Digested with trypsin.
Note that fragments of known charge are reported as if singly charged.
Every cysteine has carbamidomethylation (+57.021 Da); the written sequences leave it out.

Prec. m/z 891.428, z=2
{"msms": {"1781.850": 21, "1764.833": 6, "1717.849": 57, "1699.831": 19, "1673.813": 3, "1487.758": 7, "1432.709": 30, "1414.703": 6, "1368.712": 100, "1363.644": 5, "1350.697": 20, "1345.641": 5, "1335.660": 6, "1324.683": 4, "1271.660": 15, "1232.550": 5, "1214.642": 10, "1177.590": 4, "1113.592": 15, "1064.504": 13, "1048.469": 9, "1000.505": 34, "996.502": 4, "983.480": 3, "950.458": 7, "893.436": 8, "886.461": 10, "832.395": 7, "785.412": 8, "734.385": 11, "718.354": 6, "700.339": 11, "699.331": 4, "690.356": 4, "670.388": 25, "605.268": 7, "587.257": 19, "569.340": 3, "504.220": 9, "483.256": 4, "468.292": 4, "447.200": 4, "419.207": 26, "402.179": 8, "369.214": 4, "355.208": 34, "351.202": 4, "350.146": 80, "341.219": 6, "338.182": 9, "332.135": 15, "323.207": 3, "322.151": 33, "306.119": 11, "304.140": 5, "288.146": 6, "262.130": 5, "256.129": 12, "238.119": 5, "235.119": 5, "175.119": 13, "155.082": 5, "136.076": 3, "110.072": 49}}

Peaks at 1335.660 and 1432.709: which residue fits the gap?
The interval measures 97.049 and matches proline (P), residue mass 97.053.

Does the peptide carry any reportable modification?
Yes (cyclisation to pyroglutamate on the N-terminus and oxidation on M15).

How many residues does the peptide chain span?
Residue count: 16.

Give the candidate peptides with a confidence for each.
1) (pyro)-QTHPGTINTDTTIPM(ox)R	99%

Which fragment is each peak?
110.072 H immonium, 155.082 internal-PG, 175.119 y(1), 235.119 internal-HP, 238.119 internal-PGT-H2O, 256.129 internal-PGT, 322.151 y(2), 332.135 b(3)-H2O, 350.146 b(3), 355.208 y(3)-CH4SO, 369.214 internal-PGTI, 402.179 y(3)-NH3, 419.207 y(3), 447.200 b(4), 468.292 y(4)-CH4SO, 483.256 internal-PGTIN, 504.220 b(5), 569.340 y(5)-CH4SO, 587.257 b(6)-H2O, 605.268 b(6), 670.388 y(6)-CH4SO, 690.356 a(7), 700.339 b(7)-H2O, 718.354 b(7), 734.385 y(6), 785.412 y(7)-CH4SO, 832.395 b(8), 886.461 y(8)-CH4SO, 950.458 y(8), 1000.505 y(9)-CH4SO, 1048.469 b(10), 1064.504 y(9), 1113.592 y(10)-CH4SO, 1177.590 y(10), 1214.642 y(11)-CH4SO, 1232.550 b(12)-H2O, 1271.660 y(12)-CH4SO, 1335.660 y(12), 1345.641 b(13)-H2O, 1363.644 b(13), 1368.712 y(13)-CH4SO, 1414.703 y(13)-H2O, 1432.709 y(13), 1781.850 precursor

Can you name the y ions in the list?
y1, y2, y3, y6, y8, y9, y10, y12 and y13.

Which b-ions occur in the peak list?
b3, b4, b5, b6, b7, b8, b10 and b13.